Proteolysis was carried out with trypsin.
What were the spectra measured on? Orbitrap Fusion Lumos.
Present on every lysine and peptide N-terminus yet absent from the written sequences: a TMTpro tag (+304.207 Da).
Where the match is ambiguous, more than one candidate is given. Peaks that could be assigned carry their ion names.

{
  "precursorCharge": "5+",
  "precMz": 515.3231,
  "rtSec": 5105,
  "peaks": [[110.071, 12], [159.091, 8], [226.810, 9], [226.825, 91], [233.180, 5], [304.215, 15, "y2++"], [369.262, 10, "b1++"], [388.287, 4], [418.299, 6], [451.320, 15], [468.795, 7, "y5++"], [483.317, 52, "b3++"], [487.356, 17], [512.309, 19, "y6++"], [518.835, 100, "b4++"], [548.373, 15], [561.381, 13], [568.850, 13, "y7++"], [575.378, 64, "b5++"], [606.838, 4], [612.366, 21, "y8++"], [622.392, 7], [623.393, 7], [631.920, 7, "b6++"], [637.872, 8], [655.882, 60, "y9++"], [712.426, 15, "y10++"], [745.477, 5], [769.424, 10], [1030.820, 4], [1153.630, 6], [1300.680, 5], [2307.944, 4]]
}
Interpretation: KIDAIISSLSITDKR
Confidence: 99%
Molecular formula: C96[13C]21H205N23[15N]6O33
Calculated monoisotopic mass: 2571.5781 Da
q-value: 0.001
Residues whose order the peaks leave open: I2-D3, I11-D13, K14-R15